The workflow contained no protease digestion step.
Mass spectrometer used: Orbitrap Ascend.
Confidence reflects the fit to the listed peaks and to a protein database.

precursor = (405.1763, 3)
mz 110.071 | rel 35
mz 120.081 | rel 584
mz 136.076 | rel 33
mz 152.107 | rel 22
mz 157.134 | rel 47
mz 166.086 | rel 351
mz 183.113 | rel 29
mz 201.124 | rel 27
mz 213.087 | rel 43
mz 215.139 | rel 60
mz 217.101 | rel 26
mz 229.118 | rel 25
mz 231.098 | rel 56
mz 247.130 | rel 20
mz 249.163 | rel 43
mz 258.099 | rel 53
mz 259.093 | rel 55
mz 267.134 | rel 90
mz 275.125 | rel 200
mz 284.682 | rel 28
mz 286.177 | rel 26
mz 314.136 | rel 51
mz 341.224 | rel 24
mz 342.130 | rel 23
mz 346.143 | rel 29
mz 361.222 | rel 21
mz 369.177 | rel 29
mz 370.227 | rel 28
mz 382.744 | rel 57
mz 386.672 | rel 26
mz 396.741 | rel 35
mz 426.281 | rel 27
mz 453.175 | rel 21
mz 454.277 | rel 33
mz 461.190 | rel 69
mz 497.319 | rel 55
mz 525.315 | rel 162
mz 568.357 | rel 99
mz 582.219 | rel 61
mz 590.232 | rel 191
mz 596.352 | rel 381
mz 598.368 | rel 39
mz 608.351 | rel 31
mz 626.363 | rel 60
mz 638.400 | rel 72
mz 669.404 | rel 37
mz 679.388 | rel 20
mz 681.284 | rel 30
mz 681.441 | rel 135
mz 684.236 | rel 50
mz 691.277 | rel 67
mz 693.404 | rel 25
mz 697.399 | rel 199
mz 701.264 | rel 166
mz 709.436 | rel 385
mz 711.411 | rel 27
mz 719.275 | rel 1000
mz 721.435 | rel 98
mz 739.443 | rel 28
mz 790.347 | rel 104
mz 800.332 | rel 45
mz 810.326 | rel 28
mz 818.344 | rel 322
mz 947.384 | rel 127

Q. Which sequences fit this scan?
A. HHGEEEVETF
Confidence: almost certain, 99%
Next best: none

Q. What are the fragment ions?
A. 719.28 = b6, 120.08 = imm F, 166.09 = y1, 818.34 = b7, 275.13 = b2, 590.23 = b5, 701.26 = b6-18, 947.38 = b8, 790.35 = a7, 267.13 = y2, 461.19 = b4, 691.28 = a6, 231.10 = b4^2, 259.09 = internal EE, 314.14 = b3-18, 800.33 = b7-18, 110.07 = imm H, 201.12 = internal EV-28, 229.12 = internal EV, 453.18 = internal HGEE, 247.13 = a2